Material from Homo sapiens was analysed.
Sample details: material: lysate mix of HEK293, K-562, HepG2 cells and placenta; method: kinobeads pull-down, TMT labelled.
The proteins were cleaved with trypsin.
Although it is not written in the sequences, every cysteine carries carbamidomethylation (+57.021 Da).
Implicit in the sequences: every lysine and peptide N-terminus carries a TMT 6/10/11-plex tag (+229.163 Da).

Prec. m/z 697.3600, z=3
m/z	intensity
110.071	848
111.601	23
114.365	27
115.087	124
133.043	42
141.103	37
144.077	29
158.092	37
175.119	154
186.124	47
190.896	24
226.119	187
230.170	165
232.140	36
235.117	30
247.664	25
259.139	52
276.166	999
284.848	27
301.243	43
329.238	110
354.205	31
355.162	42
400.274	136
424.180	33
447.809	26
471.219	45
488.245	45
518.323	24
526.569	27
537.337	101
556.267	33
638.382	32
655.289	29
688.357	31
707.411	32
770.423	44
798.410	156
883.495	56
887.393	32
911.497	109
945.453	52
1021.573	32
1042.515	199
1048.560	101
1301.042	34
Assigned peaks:
175.119 → y1 +R
276.166 → y2 +T
488.245 → y4 +PD
688.357 → y6 +SL
945.453 → y8 +QE
1042.515 → y9 +P
329.238 → b1 +V
400.274 → b2 +A
537.337 → b3 +H
638.382 → b4 +T
798.410 → b5 +C
911.497 → b6 +L
1048.560 → b7 +H
158.092 → y1-NH3
259.139 → y2-NH3
471.219 → y4-NH3
301.243 → a1
883.495 → a6
226.119 → internal-PQ
235.117 → internal-HP
355.162 → internal-PQE
110.071 → imm. H
133.043 → imm. C(cam)
230.170 → intact tag
Suggested sequence: VAHTCLHPQESLPDTR (near certain, 99%)
Modifications: only the fixed ones | Molecular formula: C86[13C]4H145N26[15N]O28S | Intensity explained: 83% | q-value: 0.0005 | From protein: Cyclin-T1 (CCNT1, O60563) | Residues whose order the peaks leave open: Q9-E10, S11-L12, P13-D14